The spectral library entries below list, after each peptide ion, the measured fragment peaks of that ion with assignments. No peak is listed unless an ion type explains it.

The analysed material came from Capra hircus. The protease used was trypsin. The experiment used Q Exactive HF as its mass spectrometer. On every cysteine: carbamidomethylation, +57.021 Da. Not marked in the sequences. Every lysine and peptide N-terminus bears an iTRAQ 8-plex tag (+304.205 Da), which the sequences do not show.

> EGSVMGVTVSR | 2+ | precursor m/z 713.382
BEGIN PEAKS
112.087=31% [R-NH3 immonium]
158.093=23% [y1-NH3]
175.119=100% [y1]
245.126=20% [y2-NH3]
434.253=36% [b1]
578.306=17% [b3]
618.357=33% [y6]
677.376=21% [b4]
865.436=22% [b6]
866.437=24% [b6 iso1]
992.515=21% [y10]
END PEAKS
Posterior probability: 99%

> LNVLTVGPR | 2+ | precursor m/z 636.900
BEGIN PEAKS
112.087=14% [R-NH3 immonium]
175.119=27% [y1]
214.119=14% [internal NV]
255.146=41% [y2-NH3]
272.171=14% [y2]
312.168=63% [y3-NH3]
327.202=25% [internal NVL]
329.193=30% [y3]
411.233=22% [y4-NH3]
418.293=46% [b1]
428.259=23% [y4]
529.309=33% [y5]
532.336=56% [b2]
631.404=35% [b3]
642.393=41% [y6]
741.464=33% [y7]
744.490=19% [b4]
827.530=19% [b5-H2O]
838.482=18% [y8-NH3]
855.505=100% [y8]
END PEAKS
Posterior probability: 99%

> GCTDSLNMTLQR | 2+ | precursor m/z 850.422
BEGIN PEAKS
104.053=10% [M immonium]
112.087=10% [R-NH3 immonium]
158.092=13% [y1-NH3]
175.119=73% [y1]
286.151=22% [y2-NH3]
303.178=17% [y2]
362.230=36% [b1]
416.264=12% [y3]
494.268=13% [a2]
517.307=17% [y4]
522.259=15% [b2]
648.351=15% [y5]
738.333=38% [b4]
745.368=11% [y6-NH3]
762.392=19% [y6]
807.356=14% [b5-H2O]
825.370=29% [b5]
875.475=12% [y7]
938.451=18% [b6]
962.510=100% [y8]
1052.493=40% [b7]
1077.533=18% [y9]
1178.581=21% [y10]
1338.610=18% [y11]
END PEAKS
Posterior probability: 99%

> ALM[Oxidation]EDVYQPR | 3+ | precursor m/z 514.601
BEGIN PEAKS
101.071=15% [Q immonium]
102.055=9% [E immonium]
136.076=35% [Y immonium]
175.118=17% [y1]
255.145=23% [y2-NH3]
272.172=25% [y2]
376.245=100% [b1]
383.204=6% [y3-NH3]
461.335=9% [a2]
489.330=48% [b2]
563.294=36% [y4]
636.371=6% [b3]
662.362=32% [y5]
777.391=11% [y6]
906.430=11% [y7]
END PEAKS
Posterior probability: 99%